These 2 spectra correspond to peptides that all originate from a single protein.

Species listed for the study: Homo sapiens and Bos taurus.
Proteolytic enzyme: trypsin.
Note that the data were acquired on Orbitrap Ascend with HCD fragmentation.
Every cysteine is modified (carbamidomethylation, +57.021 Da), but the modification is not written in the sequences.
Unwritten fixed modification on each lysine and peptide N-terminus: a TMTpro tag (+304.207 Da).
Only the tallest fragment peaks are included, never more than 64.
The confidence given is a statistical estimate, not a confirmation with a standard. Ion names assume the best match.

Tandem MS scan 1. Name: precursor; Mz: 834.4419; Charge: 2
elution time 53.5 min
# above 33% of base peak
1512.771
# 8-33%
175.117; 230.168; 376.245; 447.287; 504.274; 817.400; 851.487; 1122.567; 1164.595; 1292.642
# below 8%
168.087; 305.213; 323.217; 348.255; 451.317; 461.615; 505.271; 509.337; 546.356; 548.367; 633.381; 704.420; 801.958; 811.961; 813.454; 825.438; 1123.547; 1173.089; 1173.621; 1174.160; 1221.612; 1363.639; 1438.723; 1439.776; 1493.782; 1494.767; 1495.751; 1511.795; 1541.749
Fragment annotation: y1 175.117, y4 504.274, y7 817.400, y11 1221.612, y12 1292.642, b1 376.245, b2 447.287, b3 546.356, b4 633.381, b5 704.420, b6 851.487, b9 1164.595, b12 1493.782, a1 348.255, precursor-H2O²⁺ 825.438, cleaved tag 305.213
Likeliest peptide: AAVSAFPTDSLER - firm, 99%

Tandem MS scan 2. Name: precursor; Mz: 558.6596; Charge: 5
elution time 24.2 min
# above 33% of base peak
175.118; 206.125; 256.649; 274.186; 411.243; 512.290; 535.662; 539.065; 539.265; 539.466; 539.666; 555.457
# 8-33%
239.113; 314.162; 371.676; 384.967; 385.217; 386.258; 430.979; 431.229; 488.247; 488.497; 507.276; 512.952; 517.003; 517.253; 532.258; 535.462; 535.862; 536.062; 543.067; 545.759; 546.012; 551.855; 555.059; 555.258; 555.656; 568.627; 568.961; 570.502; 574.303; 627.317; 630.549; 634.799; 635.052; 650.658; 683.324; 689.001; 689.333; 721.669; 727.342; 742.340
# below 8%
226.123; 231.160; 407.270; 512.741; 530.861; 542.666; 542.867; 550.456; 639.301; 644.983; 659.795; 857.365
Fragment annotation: y1 175.118, y2 274.186, y3 411.243, y3²⁺ 206.125, y4 512.290, y4²⁺ 256.649, y5 627.317, y5²⁺ 314.162, y6 742.340, y6²⁺ 371.676, y7 857.365, b1²⁺ 231.160, b4²⁺ 407.270, b10³⁺ 512.952, b13³⁺ 644.983, b14³⁺ 683.324, precursor-H3PO4⁵⁺ 539.065, precursor-H2O⁵⁺ 555.059, precursor-NH3⁵⁺ 555.258, int(TH) 239.113, precursor-H3PO4⁵⁺ iso1 539.265, precursor-H3PO4⁵⁺ iso2 539.466, precursor-H3PO4⁵⁺ iso3 539.666, precursor-NH3⁵⁺ iso1 555.457, precursor-NH3⁵⁺ iso2 555.656
Likeliest peptide: RVPRPPEREDS(ph)DNDDDTHVR - firm, 99%

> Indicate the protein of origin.
Insulin receptor substrate 4 (IRS4, O14654, Homo sapiens).

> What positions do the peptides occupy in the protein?
AAVSAFPTDSLER (1098-1110), RVPRPPEREDSDNDDDTHVR (1221-1240).

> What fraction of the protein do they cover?
covered=33; length=1257 residues; coverage=3%